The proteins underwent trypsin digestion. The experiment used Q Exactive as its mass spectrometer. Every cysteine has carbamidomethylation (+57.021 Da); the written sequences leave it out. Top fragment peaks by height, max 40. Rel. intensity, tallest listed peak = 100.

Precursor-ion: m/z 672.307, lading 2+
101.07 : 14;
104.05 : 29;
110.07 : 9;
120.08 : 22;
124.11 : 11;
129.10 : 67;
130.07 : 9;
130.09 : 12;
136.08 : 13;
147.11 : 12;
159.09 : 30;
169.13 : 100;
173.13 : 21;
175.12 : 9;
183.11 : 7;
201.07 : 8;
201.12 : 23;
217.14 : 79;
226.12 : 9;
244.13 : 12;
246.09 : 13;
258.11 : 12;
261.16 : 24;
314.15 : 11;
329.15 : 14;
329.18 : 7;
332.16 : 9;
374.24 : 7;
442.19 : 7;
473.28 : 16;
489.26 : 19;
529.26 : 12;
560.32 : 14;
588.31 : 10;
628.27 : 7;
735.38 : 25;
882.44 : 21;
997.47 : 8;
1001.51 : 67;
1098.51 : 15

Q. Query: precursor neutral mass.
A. First m/z − 1.00728, then × 2: 1342.599 Da.

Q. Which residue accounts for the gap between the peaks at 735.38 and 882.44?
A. The gap amounts to 147.06; the matching residue is phenylalanine (F) at residue mass 147.07.

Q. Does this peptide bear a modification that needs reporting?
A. No, none to report.

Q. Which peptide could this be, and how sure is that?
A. MNTDFFDALNR
Certainty: 0.99

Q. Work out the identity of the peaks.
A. 175.12 = y1; 473.28 = y4; 588.31 = y5; 735.38 = y6; 882.44 = y7; 997.47 = y8; 1098.51 = y9; 246.09 = b2; 104.05 = immonium M; 120.08 = immonium F

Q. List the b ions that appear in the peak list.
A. b2.

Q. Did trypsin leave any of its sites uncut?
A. No.

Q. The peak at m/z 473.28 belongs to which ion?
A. m/z 473.28: y4, the last 4 residues (ALNR), charge 1+.